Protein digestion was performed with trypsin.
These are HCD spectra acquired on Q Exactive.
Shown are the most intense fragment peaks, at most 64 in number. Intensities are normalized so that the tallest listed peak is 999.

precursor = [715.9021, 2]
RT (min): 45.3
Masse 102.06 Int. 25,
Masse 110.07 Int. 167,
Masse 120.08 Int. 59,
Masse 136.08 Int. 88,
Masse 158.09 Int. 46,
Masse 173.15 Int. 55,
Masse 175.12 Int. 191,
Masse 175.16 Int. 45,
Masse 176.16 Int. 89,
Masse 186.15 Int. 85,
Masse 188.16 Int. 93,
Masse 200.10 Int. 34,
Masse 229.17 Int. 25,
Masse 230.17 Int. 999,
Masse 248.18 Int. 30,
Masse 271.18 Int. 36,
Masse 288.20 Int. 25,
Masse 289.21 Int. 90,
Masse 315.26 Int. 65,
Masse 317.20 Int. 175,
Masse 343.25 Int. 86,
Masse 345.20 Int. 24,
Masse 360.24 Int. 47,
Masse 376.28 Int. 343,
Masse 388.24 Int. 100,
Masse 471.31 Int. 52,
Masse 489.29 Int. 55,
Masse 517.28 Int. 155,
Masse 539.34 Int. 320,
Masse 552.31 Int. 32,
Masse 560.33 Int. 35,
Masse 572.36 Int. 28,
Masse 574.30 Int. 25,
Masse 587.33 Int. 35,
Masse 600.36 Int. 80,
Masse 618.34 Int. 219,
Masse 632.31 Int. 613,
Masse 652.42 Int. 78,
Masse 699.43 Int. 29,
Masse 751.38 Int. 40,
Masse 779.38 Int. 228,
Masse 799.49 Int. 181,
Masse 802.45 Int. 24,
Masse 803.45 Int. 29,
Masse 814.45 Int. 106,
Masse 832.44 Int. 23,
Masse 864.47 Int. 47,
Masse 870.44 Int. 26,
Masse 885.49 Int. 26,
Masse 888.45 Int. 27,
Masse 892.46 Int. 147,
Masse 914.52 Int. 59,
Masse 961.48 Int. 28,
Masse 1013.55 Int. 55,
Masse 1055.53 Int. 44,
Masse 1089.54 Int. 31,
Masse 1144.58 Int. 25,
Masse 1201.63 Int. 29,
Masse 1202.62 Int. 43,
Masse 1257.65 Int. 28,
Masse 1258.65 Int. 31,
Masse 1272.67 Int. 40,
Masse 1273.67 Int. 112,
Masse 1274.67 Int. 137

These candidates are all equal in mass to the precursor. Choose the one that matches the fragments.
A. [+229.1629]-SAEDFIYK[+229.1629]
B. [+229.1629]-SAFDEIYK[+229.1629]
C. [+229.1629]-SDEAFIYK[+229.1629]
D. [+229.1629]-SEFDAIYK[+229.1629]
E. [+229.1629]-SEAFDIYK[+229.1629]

Option A, [+229.1629]-SAEDFIYK[+229.1629].

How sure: 99%
Fragment annotation:
- 230.17: tag ion
- 632.31: b4+
- 376.28: y1+
- 539.34: y2+
- 779.38: b5+
- 799.49: y4+
- 317.20: b1+
- 517.28: b3+
- 892.46: b6+
- 388.24: b2+
- 289.21: a1+
- 136.08: Y immonium
- 652.42: y3+
- 914.52: y5+
- 120.08: F immonium
- 489.29: a3+
- 864.47: a6+
- 360.24: a2+
- 1055.53: b7+
- 751.38: a5+
- 102.06: E immonium
Likely co-fragmented peptide: [+229.1629]-IQEVDAQMLR [z=2] - y1+ 175.12, y2+ 288.20, b2+ 471.31, b3+ 600.36, y5+ 618.34, b4+ 699.43, b5+ 814.45, y7+ 832.44, b6+ 885.49, y8+ 961.48, b7+ 1013.55, y9+ 1089.54, b8+ 1144.58